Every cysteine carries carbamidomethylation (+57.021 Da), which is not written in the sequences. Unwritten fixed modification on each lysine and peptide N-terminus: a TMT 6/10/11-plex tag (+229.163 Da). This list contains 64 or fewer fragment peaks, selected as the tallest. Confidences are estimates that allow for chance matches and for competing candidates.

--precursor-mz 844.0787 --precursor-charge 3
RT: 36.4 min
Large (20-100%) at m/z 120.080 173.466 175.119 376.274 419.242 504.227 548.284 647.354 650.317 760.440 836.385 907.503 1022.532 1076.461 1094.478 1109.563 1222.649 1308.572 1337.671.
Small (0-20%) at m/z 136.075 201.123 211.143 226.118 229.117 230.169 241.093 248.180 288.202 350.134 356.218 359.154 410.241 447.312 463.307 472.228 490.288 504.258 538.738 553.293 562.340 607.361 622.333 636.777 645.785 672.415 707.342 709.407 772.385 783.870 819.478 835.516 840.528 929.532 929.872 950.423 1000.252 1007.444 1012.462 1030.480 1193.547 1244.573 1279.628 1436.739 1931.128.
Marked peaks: 175.119: y1 +R, 288.202: y2 +I, 419.242: y3 +M, 548.284: y4 +E, 647.354: y5 +V, 760.440: y6 +L, 907.503: y7 +F, 1022.532: y8 +D, 1109.563: y9 +S, 1222.649: y10 +I, 1337.671: y11 +D, 1436.739: y12 +V, 490.288: b2 +M(ox)L, 650.317: b3 +C, 707.342: b4 +G, 836.385: b5 +E, 950.423: b6 +N, 1007.444: b7 +G, 1094.478: b8 +S, 1193.547: b9 +V, 1308.572: b10 +D, 1012.462: y18-NH3(2+), 772.385: b5-CH4SO, 1030.480: b8-CH4SO, 1076.461: b8-H2O, 1244.573: b10-CH4SO, 201.123: int IS, 229.117: int DI, 350.134: int SDF, 359.154: int GSVD, 120.080: F immonium, 230.169: whole tag
Putative IDs:
#1 M(ox)LCGENGSVDISDFLVEMIR	99%
Modified residues: oxidation on M1
Chemical formula: C104[13C]4H177N26[15N]O36S3
Calculated monoisotopic mass: 2529.2116 Da
Share of listed intensity explained: 65%
Backbone bonds with an ion: 18 of 19
Protein: Uncharacterized protein (CTHT_0055120, G0SBX3)
Location: 231-250
Observed mass: 2529.214 Da
Stretches of unproven order: M1-L2

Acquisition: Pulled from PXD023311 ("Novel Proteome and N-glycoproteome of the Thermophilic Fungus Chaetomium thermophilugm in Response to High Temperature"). The sample comes from Thermochaetoides thermophila. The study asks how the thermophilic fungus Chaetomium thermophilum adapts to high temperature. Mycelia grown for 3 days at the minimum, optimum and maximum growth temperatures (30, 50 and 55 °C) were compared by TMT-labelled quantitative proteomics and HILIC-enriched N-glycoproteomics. Digestion was done with trypsin. Mass spectrometer: Q Exactive Plus. Fragmentation method: HCD.